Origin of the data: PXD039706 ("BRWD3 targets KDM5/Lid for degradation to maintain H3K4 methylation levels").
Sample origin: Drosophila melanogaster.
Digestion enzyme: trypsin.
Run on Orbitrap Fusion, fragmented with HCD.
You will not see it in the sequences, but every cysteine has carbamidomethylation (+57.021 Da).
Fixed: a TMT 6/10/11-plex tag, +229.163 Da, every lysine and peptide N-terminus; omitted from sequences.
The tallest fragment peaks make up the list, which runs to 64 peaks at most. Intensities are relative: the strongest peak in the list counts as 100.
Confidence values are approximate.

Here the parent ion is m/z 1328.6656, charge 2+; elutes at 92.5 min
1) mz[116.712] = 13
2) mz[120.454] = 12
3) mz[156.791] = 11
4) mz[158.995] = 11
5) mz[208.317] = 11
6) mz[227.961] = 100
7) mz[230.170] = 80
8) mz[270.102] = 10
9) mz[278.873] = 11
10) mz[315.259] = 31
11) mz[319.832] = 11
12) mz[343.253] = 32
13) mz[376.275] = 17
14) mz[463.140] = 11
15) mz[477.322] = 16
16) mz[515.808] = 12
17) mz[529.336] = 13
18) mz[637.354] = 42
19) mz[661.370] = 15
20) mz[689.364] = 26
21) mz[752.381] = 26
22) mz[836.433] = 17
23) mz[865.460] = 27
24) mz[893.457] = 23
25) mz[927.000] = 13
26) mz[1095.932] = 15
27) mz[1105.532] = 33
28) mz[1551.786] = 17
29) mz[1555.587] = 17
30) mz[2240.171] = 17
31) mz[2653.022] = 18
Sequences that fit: {"IWCFGPDGTGPNFILDCTK": "99%"}
Chemical formula: C115[13C]8H184N26[15N]2O33S2
Monoisotopic mass: 2655.3231 Da
Matched intensity: 56%
Bond coverage: 11 of 18
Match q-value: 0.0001
From protein: Eukaryotic translation elongation factor 2 (eEF2, P13060)
Residues: 635-653
Observed mass: 2655.317 Da
Stretches of unproven order: P6-D7, G8-I14
Marked peaks:
whole tag	230.170
a1	315.259
b1	343.253
y1	376.275
y2	477.322
b2	529.336
y3	637.354
a3	661.370
b3	689.364
y4	752.381
b4	836.433
y5	865.460
b5	893.457
b7	1105.532